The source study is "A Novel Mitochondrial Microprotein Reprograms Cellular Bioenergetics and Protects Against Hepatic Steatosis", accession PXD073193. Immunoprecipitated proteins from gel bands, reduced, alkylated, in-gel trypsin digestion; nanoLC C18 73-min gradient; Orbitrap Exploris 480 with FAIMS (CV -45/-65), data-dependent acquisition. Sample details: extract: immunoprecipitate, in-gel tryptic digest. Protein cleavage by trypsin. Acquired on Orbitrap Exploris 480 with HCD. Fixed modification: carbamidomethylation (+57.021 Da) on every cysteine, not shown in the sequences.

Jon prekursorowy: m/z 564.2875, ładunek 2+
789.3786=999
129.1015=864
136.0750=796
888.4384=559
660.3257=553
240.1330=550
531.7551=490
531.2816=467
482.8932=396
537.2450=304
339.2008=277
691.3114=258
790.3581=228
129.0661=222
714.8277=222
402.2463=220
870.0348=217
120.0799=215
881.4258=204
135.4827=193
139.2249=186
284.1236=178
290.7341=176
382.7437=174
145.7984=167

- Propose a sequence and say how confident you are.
  [Gln->pyro-Glu]-QKVEEELNR
Confidence: 99%

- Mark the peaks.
  y3 +LNR: 402.2463
y4 +E: 531.2816
y5 +E: 660.3257
y6 +E: 789.3786
y7 +V: 888.4384
b2 +[Gln->pyro-Glu]-QK: 240.1330
b3 +V: 339.2008

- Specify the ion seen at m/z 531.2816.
  m/z 531.2816 is due to y4, that is, the last 4 residues (ELNR), charge 1+.

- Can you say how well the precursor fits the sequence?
  The theoretical value, m/z 564.2882, yields a relative error of -1.2 ppm.